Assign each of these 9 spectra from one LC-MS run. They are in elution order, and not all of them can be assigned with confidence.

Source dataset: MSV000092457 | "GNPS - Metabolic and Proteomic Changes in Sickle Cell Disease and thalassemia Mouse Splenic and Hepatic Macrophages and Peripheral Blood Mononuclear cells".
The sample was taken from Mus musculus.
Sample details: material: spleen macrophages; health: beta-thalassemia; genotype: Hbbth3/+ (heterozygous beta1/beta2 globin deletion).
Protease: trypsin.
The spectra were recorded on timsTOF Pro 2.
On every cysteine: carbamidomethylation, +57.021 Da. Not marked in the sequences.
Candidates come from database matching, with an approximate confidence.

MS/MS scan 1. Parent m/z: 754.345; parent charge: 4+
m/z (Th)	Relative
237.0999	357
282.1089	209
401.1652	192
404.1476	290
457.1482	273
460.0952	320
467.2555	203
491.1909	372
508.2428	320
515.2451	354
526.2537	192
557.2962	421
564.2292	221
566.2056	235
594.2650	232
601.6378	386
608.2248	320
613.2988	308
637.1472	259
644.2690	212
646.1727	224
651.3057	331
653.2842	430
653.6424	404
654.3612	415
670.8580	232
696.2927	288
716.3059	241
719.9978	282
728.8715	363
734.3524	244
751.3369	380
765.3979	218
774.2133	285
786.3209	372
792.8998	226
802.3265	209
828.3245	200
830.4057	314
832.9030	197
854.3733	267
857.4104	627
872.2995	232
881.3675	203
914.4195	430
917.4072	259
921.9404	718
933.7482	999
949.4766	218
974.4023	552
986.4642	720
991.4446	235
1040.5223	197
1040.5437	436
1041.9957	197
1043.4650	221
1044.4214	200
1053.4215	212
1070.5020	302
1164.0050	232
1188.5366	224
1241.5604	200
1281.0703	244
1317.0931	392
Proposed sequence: SKPAAADSEGEEEEEDTAKEKEPPQQGK 90%
Matched peaks:
* 557.2962 = y5
* 654.3612 = y6
* 1040.5437 = y9
* 670.8580 = y12^2
* 792.8998 = y14^2
* 921.9404 = y16^2
* 986.4642 = y17^2
* 719.9978 = y19^3
* 933.7482 = y26^3
* 857.4104 = b9
* 914.4195 = b10
* 1043.4650 = b11
* 765.3979 = y7-H2O
* 1041.9957 = y18-H2O^2
* 1070.5020 = y19-H2O^2

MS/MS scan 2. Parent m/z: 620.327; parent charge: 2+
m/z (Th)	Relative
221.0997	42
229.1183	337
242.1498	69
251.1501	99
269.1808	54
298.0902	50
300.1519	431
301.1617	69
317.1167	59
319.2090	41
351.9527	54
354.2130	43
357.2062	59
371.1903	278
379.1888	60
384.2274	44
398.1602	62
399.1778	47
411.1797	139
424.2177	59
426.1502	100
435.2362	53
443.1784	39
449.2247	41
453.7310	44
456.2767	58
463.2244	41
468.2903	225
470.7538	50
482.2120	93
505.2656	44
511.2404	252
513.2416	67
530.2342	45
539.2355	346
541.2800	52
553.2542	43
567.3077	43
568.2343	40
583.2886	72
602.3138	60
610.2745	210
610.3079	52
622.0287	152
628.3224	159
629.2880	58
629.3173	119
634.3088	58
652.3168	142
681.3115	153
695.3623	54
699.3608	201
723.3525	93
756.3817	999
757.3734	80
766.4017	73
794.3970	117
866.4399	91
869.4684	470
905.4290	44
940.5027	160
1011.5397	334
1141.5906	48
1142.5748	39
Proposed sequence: VEAALGACHLAK 99%
Matched peaks:
* 468.2903 = y4
* 628.3224 = y5
* 699.3608 = y6
* 756.3817 = y7
* 869.4684 = y8
* 435.2362 = y8^2
* 940.5027 = y9
* 470.7538 = y9^2
* 1011.5397 = y10
* 229.1183 = b2
* 300.1519 = b3
* 371.1903 = b4
* 242.1498 = internal-ALG
* 251.1501 = internal-HL
* 411.1797 = internal-CHL

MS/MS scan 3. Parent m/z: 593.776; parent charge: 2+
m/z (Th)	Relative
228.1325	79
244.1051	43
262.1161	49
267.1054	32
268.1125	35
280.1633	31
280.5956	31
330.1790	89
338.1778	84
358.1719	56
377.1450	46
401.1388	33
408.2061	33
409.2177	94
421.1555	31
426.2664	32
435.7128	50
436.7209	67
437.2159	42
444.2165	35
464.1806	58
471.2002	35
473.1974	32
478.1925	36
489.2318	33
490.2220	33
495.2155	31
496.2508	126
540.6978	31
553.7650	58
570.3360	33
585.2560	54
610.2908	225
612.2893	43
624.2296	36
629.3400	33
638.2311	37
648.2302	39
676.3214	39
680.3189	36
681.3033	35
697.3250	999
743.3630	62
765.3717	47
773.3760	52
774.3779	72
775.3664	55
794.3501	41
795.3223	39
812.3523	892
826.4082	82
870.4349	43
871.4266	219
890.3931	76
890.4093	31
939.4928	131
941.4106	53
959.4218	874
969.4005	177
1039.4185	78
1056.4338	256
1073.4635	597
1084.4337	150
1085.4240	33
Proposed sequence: INFDSNSAYR 99%
Matched peaks:
* 338.1778 = y2
* 409.2177 = y3
* 496.2508 = y4
* 610.2908 = y5
* 697.3250 = y6
* 812.3523 = y7
* 959.4218 = y8
* 1073.4635 = y9
* 228.1325 = b2
* 490.2220 = b4
* 794.3501 = y7-H2O
* 795.3223 = y7-NH3
* 941.4106 = y8-H2O
* 471.2002 = y8-H2O^2
* 1056.4338 = y9-NH3
* 358.1719 = b3-NH3
* 473.1974 = b4-NH3
* 585.2560 = precursor-NH3^2
* 262.1161 = internal-NF
* 377.1450 = internal-NFD

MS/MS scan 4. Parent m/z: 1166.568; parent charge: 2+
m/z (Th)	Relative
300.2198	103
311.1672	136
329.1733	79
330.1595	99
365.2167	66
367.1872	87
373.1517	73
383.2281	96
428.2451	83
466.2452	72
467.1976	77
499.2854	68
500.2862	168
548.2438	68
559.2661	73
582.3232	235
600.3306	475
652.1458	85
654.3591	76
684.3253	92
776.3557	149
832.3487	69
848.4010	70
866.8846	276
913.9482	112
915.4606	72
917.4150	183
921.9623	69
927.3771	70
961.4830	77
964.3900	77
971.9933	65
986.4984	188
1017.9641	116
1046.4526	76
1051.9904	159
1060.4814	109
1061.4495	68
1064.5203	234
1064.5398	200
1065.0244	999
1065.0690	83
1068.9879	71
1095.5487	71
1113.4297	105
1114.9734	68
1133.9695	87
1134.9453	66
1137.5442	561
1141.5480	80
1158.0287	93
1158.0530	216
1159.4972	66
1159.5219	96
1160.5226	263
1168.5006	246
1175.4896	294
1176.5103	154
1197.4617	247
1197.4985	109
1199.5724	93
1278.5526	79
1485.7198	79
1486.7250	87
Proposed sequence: VLSQATPAM(ox)AGEAELATDQQER 90%
Matched peaks:
* 776.3557 = y6
* 866.8846 = y16^2
* 917.4150 = y17^2
* 1060.4814 = y20^2
* 428.2451 = b4
* 499.2854 = b5
* 600.3306 = b6
* 915.4606 = b9
* 986.4984 = b10
* 1485.7198 = b15
* 582.3232 = b6-H2O
* 1158.0530 = precursor-NH3^2
* 1486.7250 = b15 iso1

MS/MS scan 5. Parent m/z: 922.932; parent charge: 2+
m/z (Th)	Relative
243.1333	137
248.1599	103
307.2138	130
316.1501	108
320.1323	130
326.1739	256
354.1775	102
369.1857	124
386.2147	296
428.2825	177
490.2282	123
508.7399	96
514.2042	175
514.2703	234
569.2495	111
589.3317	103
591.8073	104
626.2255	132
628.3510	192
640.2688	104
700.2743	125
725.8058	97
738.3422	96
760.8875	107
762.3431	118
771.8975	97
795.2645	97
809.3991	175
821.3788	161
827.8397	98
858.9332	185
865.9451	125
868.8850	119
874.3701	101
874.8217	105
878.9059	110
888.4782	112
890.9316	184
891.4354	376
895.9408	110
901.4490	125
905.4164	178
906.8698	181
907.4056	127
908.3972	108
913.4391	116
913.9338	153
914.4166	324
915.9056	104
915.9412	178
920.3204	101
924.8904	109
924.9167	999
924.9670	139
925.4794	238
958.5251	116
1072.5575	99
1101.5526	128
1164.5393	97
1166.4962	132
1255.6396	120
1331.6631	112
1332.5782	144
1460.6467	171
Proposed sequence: APGGACMQNAM(ox)LLQPNR 90%
Matched peaks:
* 386.2147 = y3
* 514.2703 = y4
* 958.5251 = y8
* 1072.5575 = y9
* 1331.6631 = y11
* 354.1775 = b5
* 514.2042 = b6
* 369.1857 = y3-NH3
* 878.9059 = y16-NH3^2
* 890.9316 = precursor-CH4SO^2
* 913.9338 = precursor-H2O^2
* 914.4166 = precursor-NH3^2
* 891.4354 = precursor-CH4SO^2 iso1

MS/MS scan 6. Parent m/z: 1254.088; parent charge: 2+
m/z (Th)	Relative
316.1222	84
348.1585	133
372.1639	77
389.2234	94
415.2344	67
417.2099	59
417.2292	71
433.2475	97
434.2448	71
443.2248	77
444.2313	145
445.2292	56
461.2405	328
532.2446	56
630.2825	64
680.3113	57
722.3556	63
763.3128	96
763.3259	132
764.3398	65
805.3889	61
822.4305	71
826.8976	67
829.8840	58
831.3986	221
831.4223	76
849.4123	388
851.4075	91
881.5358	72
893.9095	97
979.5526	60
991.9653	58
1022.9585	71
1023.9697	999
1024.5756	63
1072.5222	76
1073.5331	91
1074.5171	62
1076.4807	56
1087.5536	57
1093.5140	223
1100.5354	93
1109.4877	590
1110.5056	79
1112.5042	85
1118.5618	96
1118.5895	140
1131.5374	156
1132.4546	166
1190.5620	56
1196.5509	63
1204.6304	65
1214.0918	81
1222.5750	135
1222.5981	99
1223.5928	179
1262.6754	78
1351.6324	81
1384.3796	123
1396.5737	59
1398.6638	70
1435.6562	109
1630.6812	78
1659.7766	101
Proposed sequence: VM(ox)TIPYQPM(ox)PASSPVICAGGQDR 90%
Matched peaks:
* 532.2446 = y5
* 763.3128 = y7
* 1072.5222 = y10
* 829.8840 = y16^2
* 893.9095 = y17^2
* 1023.9697 = y19^2
* 348.1585 = b3
* 461.2405 = b4
* 849.4123 = b7
* 1093.5140 = b9
* 1190.5620 = b10
* 1435.6562 = b13
* 991.9653 = y19-CH4SO^2
* 443.2248 = b4-H2O
* 831.3986 = b7-H2O
* 1076.4807 = b9-NH3
* 433.2475 = a4
* 1073.5331 = y10 iso1

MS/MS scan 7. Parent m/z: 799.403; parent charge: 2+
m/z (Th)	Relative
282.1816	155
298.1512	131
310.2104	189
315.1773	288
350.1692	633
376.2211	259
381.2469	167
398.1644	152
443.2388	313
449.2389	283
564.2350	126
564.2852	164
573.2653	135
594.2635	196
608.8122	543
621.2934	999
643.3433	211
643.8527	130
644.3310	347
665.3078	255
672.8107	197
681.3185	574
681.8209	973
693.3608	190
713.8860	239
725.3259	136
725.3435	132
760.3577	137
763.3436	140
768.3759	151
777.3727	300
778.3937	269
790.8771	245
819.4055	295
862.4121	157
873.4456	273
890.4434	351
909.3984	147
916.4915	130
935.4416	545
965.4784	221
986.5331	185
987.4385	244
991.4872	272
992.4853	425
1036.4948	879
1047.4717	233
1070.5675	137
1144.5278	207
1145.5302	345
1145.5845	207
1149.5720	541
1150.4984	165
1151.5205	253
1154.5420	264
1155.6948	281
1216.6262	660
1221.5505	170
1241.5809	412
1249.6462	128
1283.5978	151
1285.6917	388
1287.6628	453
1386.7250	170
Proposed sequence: SVYVLTGTDSETLGR 90%
Matched peaks:
* 777.3727 = y7
* 935.4416 = y9
* 1036.4948 = y10
* 1149.5720 = y11
* 350.1692 = b3
* 449.2389 = b4
* 644.3310 = y6-H2O

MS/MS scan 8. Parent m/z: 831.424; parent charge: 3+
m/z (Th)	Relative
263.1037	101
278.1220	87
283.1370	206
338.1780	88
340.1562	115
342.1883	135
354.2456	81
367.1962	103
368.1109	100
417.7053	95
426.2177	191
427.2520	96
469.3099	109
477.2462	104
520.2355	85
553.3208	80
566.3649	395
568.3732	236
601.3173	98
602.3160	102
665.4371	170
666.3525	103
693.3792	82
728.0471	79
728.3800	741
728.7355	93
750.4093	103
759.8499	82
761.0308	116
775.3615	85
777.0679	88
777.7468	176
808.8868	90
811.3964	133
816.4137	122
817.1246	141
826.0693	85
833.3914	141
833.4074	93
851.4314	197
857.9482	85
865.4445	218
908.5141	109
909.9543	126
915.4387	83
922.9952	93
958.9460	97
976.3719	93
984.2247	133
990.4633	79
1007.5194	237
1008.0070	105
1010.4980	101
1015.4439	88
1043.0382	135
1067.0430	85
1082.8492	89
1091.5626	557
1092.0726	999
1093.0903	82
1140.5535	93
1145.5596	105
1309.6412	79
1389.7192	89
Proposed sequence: YFPAGNIVNQGFFEENVPPPKK 90%
Matched peaks:
* 469.3099 = y4
* 566.3649 = y5
* 665.4371 = y6
* 908.5141 = y8
* 666.3525 = y11^2
* 865.4445 = y15^2
* 1007.5194 = y18^2
* 1043.0382 = y19^2
* 1091.5626 = y20^2
* 728.0471 = y20^3
* 777.0679 = y21^3
* 354.2456 = y3-H2O
* 1092.0726 = y20^2 iso1

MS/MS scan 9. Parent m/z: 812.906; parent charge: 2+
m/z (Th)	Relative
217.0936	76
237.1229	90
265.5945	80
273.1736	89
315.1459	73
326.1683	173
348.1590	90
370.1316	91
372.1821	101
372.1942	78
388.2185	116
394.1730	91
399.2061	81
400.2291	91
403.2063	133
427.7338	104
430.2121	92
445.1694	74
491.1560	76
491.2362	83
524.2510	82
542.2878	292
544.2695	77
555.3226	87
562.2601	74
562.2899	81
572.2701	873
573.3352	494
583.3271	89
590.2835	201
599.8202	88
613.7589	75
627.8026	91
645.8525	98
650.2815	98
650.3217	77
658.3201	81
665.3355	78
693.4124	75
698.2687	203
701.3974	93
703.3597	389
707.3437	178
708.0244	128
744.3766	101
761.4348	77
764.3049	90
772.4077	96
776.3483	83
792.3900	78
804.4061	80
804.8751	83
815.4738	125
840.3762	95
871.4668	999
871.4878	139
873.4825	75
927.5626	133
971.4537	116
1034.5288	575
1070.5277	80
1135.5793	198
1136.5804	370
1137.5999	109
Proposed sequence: (pyro)-QVNDEELLQPSLTR 60%
Matched peaks:
* 573.3352 = y5
* 701.3974 = y6
* 927.5626 = y8
* 698.2687 = b6
* 555.3226 = y5-H2O
* 804.4061 = precursor-NH3^2